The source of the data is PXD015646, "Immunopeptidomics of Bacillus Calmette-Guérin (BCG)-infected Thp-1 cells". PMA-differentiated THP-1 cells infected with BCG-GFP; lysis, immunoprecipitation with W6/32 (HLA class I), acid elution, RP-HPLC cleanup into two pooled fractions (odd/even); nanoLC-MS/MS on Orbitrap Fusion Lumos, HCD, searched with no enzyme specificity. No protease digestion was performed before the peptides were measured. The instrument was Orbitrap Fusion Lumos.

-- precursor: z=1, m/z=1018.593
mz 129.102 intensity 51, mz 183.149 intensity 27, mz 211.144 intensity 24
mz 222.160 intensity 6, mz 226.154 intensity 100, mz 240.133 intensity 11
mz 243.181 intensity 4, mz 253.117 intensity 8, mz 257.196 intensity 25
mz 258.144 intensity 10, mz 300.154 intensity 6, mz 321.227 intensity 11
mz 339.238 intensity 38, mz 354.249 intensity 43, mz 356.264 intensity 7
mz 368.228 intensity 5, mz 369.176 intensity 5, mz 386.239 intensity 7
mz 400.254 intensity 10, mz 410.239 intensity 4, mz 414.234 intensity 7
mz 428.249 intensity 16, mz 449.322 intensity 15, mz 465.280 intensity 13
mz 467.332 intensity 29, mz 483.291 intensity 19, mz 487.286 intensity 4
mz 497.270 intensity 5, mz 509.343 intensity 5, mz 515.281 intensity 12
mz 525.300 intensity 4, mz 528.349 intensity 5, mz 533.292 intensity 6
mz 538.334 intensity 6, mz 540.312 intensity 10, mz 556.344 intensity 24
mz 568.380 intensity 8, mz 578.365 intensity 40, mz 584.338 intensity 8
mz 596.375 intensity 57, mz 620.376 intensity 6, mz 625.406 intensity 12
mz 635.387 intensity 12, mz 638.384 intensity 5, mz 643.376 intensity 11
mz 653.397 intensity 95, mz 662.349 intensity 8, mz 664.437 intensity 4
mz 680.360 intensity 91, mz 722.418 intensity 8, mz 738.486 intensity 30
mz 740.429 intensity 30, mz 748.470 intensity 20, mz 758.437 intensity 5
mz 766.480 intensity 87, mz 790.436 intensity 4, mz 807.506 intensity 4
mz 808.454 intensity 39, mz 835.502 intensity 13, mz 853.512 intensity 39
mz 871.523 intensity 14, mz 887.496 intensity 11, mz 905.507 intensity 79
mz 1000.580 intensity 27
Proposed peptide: LPKKEGLSF - high
Mods: none | Chemical formula: C48H79N11O13 | Calculated mass: 1017.5859 Da | Intensity explained: 79% | Cleavages seen: 8 of 8 | Neutral mass: 1017.586 Da
Explained peaks: 253.117 y2, 680.360 y6, 808.454 y7, 905.507 y8, 211.144 b2, 339.238 b3, 467.332 b4, 596.375 b5, 653.397 b6, 766.480 b7, 853.512 b8, 662.349 y6-H2O, 790.436 y7-H2O, 887.496 y8-H2O, 449.322 b4-H2O, 578.365 b5-H2O, 635.387 b6-H2O, 748.470 b7-H2O, 835.502 b8-H2O, 183.149 a2, 568.380 a5, 625.406 a6, 738.486 a7, 1000.580 p-H2O, 226.154 int. PK, 240.133 int. KE-H2O, 257.196 int. KK, 258.144 int. KE, 300.154 int. EGL, 354.249 int. PKK, 368.228 int. KKE-H2O, 386.239 int. KKE, 428.249 int. KEGL, 483.291 int. PKKE, 540.312 int. PKKEG